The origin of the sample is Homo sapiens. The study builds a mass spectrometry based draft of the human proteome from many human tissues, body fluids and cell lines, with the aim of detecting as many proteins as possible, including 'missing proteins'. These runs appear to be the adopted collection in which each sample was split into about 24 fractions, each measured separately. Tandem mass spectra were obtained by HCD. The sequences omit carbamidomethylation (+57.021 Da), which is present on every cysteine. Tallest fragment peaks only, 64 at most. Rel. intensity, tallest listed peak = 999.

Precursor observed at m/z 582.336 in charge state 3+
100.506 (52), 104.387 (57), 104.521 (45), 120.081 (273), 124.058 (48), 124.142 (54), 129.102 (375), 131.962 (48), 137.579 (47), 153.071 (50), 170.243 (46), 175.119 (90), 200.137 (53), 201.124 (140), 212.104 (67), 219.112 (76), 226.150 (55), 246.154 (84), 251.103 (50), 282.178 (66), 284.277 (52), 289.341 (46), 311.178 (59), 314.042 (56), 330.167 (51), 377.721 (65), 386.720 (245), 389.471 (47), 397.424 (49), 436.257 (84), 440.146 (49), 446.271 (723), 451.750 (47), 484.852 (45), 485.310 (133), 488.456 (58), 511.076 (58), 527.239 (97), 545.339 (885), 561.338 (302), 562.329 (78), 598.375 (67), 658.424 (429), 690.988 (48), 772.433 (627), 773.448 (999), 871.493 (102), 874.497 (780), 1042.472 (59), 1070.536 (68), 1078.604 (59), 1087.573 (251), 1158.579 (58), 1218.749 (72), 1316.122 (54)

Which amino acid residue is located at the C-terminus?
R (arginine).

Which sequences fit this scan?
FAKLTPNVTDIVSIAR
Estimated probability: 0.99

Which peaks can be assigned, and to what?
175.119 = y1; 246.154 = y2; 446.271 = y4; 545.339 = y5; 658.424 = y6; 773.448 = y7; 874.497 = y8; 219.112 = b2; 561.338 = b5; 772.433 = b7; 386.720 = b7 2+; 871.493 = b8; 436.257 = b8 2+; 1087.573 = b10; 200.137 = AK internal; 201.124 = VT internal; 212.104 = PN internal; 330.167 = TDI internal; 120.081 = imm F

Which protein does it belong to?
Dihydropyrimidine dehydrogenase [NADP(+)] (DPYD, Q12882), residues 707 to 722.

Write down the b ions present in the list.
b2, b5, b7, b8 and b10.

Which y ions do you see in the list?
y1, y2, y4, y5, y6, y7 and y8.

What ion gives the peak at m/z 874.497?
m/z: 874.497 | Ion: y8 | Description: the last 8 residues (TDIVSIAR), charge 1+